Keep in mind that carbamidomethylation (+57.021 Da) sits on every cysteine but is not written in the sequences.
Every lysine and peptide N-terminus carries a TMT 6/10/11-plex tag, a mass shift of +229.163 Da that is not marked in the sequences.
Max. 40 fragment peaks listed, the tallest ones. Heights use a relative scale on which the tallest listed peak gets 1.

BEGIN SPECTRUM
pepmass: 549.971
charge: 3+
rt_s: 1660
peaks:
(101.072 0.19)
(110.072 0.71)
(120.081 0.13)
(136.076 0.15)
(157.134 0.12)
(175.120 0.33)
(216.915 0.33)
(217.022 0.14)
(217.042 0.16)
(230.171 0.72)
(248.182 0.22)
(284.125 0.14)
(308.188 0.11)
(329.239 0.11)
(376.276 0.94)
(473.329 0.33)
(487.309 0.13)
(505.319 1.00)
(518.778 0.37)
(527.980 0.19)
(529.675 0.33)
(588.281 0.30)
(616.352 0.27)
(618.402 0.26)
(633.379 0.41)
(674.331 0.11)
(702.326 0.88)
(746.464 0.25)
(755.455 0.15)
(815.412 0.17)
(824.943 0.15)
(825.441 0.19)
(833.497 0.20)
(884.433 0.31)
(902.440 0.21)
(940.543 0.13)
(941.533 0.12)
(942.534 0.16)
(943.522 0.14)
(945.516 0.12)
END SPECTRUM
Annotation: 376.276: y1; 505.319: y2; 633.379: y3; 746.464: y4; 833.497: y5; 588.281: b3; 702.326: b4; 815.412: b5; 902.440: b6; 487.309: y2-H2O; 616.352: y3-NH3; 308.188: y3-H2O²⁺; 884.433: b6-H2O; 674.331: a4; 101.072: imm Q; 230.171: tag ion
Proposed peptide: EDNNLSLQEK
Match confidence: 99%
Alternatives: -
PTMs: only the fixed ones
Molecular formula: C64[13C]8H120N16[15N]2O25
Backbone bonds with an ion: 7 of 9
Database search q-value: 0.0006
Protein: IQ motif containing GTPase activating protein 1 (Iqgap1, A0A8I6AJK7)
Protein positions: 1565-1574
Organism: Rattus norvegicus
Measured neutral mass: 1646.891 Da

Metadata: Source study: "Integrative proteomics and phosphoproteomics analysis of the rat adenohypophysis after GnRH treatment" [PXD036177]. Taxon: Rattus norvegicus. The peptides come from proteins digested with trypsin. Acquired on Q Exactive HF with HCD.